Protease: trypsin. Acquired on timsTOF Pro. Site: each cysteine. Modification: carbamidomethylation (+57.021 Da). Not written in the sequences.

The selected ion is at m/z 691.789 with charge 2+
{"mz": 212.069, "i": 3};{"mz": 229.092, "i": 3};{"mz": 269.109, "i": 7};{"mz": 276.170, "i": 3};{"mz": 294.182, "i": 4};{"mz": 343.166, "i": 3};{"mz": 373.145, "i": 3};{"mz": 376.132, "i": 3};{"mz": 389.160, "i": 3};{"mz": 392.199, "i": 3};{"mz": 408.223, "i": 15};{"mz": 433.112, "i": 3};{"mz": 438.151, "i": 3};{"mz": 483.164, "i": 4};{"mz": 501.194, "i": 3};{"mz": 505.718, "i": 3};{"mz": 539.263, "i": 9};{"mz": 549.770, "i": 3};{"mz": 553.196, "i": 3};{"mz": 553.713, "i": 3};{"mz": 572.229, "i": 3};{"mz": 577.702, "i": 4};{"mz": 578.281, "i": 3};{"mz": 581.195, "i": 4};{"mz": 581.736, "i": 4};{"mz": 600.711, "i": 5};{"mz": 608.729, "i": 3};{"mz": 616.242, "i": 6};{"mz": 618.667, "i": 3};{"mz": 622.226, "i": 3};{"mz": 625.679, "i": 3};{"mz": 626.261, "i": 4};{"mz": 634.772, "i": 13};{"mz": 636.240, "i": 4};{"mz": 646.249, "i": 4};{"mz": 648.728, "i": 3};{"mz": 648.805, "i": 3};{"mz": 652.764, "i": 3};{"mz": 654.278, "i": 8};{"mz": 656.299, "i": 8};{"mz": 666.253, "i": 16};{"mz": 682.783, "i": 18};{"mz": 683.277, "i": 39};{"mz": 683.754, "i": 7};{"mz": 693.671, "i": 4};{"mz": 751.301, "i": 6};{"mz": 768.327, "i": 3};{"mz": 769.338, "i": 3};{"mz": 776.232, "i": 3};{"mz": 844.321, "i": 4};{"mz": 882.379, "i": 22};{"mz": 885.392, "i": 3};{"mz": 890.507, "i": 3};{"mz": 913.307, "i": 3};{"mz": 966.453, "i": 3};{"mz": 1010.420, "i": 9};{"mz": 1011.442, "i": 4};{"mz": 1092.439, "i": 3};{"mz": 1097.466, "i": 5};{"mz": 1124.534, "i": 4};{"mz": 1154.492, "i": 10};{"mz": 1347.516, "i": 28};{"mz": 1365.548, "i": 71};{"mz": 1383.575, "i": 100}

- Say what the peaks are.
  294.182 -> y(2) +FK, 408.223 -> y(3) +N, 539.263 -> y(4) +M, 768.327 -> y(6) +ND, 882.379 -> y(7) +N, 1010.420 -> y(8) +Q, 505.718 -> y(8) 2+, 1097.466 -> y(9) +S, 1154.492 -> y(10) +G, 634.772 -> y(11) 2+ +N, 229.092 -> b(2) +NN, 373.145 -> b(4) +GS, 844.321 -> b(8), 276.170 -> y(2)-H2O, 751.301 -> y(6)-NH3, 626.261 -> y(11)-NH3 2+, 212.069 -> b(2)-NH3, 682.783 -> p-H2O 2+, 683.277 -> p-NH3 2+

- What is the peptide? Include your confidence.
  NNGSQNNDMNFK
How sure: very strong
Alternatives: none